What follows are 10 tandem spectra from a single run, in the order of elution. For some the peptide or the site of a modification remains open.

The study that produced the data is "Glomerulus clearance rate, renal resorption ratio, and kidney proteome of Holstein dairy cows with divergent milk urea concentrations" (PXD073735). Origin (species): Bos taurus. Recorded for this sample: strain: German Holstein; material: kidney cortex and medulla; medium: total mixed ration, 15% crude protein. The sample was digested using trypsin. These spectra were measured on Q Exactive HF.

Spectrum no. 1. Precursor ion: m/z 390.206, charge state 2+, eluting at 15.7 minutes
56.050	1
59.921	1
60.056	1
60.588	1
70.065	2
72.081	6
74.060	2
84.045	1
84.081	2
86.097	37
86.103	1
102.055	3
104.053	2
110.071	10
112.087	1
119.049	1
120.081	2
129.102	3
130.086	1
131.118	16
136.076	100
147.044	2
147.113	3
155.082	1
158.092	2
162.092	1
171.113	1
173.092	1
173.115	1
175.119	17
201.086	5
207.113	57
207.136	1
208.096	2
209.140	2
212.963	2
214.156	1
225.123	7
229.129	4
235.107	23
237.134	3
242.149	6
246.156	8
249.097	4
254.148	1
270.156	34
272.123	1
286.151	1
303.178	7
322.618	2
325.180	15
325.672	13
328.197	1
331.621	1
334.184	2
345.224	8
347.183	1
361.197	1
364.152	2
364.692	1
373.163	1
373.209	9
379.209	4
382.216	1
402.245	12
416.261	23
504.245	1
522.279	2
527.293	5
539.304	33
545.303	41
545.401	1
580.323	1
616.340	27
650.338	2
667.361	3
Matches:
- YAEAVAR, 0.99
Elemental formula: C34H54N10O11; Calculated mass: 778.3974 Da; Intensity explained: 57%; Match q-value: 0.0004; Measured neutral mass: 778.397 Da; Order not fixed by the main ion series: none
Labelled peaks:
72.081,imm(V)
84.045,imm(E-18)
102.055,imm(E)
112.087,imm(R-17)
136.076,imm(Y)
158.092,y1-17
171.113,int. AV
173.092,int. AE-28
175.119,y1
201.086,int. AE
207.113,a2
229.129,y2-17
235.107,b2
242.149,int. AVA
246.156,y2
272.123,int. AEA
328.197,y3-17
345.224,y3
364.152,b3
416.261,y4
527.293,y5-18
545.303,y5
616.340,y6

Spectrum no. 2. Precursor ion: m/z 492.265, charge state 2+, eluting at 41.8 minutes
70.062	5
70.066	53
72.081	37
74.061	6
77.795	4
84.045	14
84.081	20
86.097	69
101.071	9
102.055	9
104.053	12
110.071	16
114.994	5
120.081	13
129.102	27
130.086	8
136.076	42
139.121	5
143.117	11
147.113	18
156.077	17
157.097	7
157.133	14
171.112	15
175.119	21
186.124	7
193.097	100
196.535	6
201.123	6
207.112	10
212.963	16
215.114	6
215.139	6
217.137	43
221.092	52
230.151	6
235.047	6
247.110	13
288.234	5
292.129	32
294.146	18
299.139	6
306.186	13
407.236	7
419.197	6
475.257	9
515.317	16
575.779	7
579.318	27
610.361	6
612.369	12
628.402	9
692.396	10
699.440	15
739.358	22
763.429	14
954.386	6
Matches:
- GYALTALM(ox)K, 0.50
- GYALTAIM(ox)K, 0.50
These differ only by I and L, which have the same mass.
Measured neutral mass: 982.515 Da
Labelled peaks (top candidate):
74.061,imm(T)
84.081,imm(K-17)
86.097,imm(L/I)
104.053,imm(M)
129.102,y1-18
130.086,y1-17
136.076,imm(Y)
147.113,y1
193.097,a2
215.139,int. LT
221.092,b2
230.151,y2-64
292.129,b3
294.146,y2
407.236,y3
515.317,y5-64
579.318,y5
628.402,y6-64
692.396,y6
699.440,y7-64
763.429,y7

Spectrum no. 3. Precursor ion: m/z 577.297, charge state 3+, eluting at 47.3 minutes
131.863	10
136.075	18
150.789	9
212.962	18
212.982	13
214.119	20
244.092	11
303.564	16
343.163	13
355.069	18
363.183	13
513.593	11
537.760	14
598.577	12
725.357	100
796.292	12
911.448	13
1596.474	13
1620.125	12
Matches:
- VNELSLYSVPEHQSK, 0.90
Elemental formula: C76H120N20O26; Calculated mass: 1728.8683 Da; Intensity explained: 59%; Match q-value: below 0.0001; Taxon: Bos taurus; Measured neutral mass: 1728.869 Da; Order not fixed by the main ion series: V1-N2, L4-L6, S8-V9, P10-K15
Labelled peaks:
136.075,imm(Y)
214.119,b2
244.092,int. NE
343.163,b3
363.183,y6^2
537.760,y9^2
725.357,y6
911.448,y8

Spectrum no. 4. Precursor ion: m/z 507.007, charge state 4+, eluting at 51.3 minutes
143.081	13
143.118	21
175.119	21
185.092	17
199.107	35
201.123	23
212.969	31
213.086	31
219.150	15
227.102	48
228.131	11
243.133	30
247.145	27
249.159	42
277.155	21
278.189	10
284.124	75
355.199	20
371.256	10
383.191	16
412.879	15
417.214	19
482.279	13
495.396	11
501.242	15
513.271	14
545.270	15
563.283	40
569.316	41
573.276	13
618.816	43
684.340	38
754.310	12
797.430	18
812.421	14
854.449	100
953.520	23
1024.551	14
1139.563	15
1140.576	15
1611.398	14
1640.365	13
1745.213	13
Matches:
- YLGTQPEPDAVGLDSGHIR, 0.99
Elemental formula: C88H137N25O30; Calculated mass: 2023.9963 Da; Intensity explained: 68%; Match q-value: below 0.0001; Taxon: Bos taurus; Measured neutral mass: 2023.999 Da; Order not fixed by the main ion series: Y1-L2, G3-Q5, P6-E7, G16-I18
Labelled peaks:
175.119,y1
185.092,int. PD-28
199.107,int. PE-28
213.086,int. PD
227.102,int. PE
249.159,a2
277.155,b2
284.124,int. PDA
383.191,int. PDAV
412.879,y12^3
417.214,b4-18
482.279,y4
545.270,b5-18
563.283,b5
569.316,y5
618.816,y12^2
684.340,y6
797.430,y7
854.449,y8
953.520,y9
1024.551,y10
1139.563,y11
1140.576,y11 M+1

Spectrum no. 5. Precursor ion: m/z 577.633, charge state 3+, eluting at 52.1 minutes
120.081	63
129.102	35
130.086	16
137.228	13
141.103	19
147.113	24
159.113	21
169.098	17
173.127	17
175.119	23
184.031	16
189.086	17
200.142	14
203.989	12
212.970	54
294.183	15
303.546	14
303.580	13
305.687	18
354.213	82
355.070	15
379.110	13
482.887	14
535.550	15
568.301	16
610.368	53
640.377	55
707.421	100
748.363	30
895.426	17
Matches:
- APPPEQQFEPPLQPR, 0.90
Elemental formula: C79H119N21O23; Calculated mass: 1729.8788 Da; Intensity explained: 51%; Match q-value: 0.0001; Taxon: Bos taurus; Measured neutral mass: 1729.877 Da; Order not fixed by the main ion series: A1-P2, P3-Q7, P11-P14
Labelled peaks:
120.081,imm(F)
141.103,a2
169.098,b2
175.119,y1
305.687,y5^2
354.213,y6^2
610.368,y5
707.421,y6
748.363,b7
895.426,b8

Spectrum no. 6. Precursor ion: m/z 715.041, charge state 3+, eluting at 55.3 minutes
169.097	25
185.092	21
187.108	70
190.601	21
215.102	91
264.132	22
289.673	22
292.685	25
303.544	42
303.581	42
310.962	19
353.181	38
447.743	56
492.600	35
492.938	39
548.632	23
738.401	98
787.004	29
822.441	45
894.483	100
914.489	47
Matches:
- DVTPSPAPGSIVQPGDHVLTR, 0.90
Elemental formula: C93H151N27O31; Calculated mass: 2142.1069 Da; Intensity explained: 65%; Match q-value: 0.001; Taxon: Bos taurus; Measured neutral mass: 2142.101 Da; Order not fixed by the main ion series: D1-V2, P4-S5, P6-A7, P8-Q13, P14-R21
Labelled peaks:
169.097,int. PA
185.092,int. PS
187.108,a2
215.102,b2
353.181,int. PSPA
447.743,y8^2
738.401,y14^2
822.441,y16^2
894.483,y8
914.489,y18^2

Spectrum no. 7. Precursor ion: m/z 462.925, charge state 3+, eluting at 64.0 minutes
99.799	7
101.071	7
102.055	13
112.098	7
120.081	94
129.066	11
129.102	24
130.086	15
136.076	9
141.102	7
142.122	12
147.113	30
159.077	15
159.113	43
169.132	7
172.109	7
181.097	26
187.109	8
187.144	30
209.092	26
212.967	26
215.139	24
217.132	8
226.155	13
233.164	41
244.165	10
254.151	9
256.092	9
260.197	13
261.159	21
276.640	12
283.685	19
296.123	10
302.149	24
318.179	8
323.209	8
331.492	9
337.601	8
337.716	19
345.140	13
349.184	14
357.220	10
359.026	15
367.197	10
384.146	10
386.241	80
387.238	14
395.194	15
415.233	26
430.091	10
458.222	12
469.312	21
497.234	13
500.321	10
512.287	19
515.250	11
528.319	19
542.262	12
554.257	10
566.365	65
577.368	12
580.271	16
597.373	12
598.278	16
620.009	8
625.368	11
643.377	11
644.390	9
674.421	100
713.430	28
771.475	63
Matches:
- LTGADGTPPGFLLK, 0.99
Elemental formula: C64H103N15O19; Calculated mass: 1385.7555 Da; Intensity explained: 50%; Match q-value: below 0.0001; Taxon: Bos taurus; Measured neutral mass: 1385.753 Da; Order not fixed by the main ion series: L1-T2, G3-D5, G10-F11
Labelled peaks:
120.081,imm(F)
129.102,y1-18
130.086,y1-17
147.113,y1
187.144,y3^2
215.139,b2
244.165,a3
254.151,b3-18
260.197,y2
302.149,int. PGF
318.179,int. GFL
337.716,y6^2
345.140,int. TGAD
386.241,y7^2
415.233,int. PGFL
458.222,b5
497.234,b6-18
512.287,int. PPGFL
515.250,b6
528.319,int. PGFLL
577.368,y5
598.278,b7-18
625.368,int. PPGFLL
674.421,y6
771.475,y7

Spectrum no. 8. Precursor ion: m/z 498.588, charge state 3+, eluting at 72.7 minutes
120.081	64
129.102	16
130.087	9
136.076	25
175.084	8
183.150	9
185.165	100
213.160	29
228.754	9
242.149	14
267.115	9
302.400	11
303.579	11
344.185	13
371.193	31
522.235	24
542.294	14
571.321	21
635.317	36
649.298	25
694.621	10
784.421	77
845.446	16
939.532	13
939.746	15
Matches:
- IQEMFPLLNM(ox)NK, 0.90
Elemental formula: C66H108N16O19S2; Calculated mass: 1492.7418 Da; Intensity explained: 42%; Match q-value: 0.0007; Taxon: Bos taurus; Measured neutral mass: 1492.742 Da; Order not fixed by the main ion series: I1-Q2, M4-F5, P6-L7, N9-K12
Labelled peaks:
120.081,imm(F)
129.102,y1-18
130.087,y1-17
242.149,b2
371.193,b3
522.235,y4
571.321,y5-64
635.317,y5
649.298,b5
845.446,y7

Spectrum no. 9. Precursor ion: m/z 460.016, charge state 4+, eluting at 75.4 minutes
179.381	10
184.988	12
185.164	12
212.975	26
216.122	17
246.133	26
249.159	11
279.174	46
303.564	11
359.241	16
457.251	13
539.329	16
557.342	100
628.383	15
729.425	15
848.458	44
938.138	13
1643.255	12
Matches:
- VLAEHGVAALFTAPTAIR, 0.90
Elemental formula: C84H137N23O23; Calculated mass: 1836.0258 Da; Intensity explained: 63%; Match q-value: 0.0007; Taxon: Bos taurus; Measured neutral mass: 1836.035 Da; Order not fixed by the main ion series: V1-A9, L10-F11, P14-T15, A16-R18
Labelled peaks:
185.164,a2
279.174,y5^2
359.241,y3
539.329,y5-18
557.342,y5
628.383,y6
729.425,y7
848.458,b9

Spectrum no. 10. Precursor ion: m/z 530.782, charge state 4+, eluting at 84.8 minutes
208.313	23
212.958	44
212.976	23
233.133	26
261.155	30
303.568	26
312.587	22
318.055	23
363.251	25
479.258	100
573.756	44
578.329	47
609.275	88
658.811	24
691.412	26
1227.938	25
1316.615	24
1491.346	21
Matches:
- M(ox)LQEDELRDAVLLVFANK, 0.90
Elemental formula: C93H154N24O30S; Calculated mass: 2119.0983 Da; Intensity explained: 64%; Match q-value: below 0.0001; Taxon: Bos taurus; Measured neutral mass: 2119.099 Da; Order not fixed by the main ion series: M1-D9, F15-A16, N17-K18
Labelled peaks:
233.133,a2
261.155,y2
479.258,y4
573.756,b9^2
578.329,y5
609.275,b10^2
658.811,b11^2
691.412,y6
1316.615,b11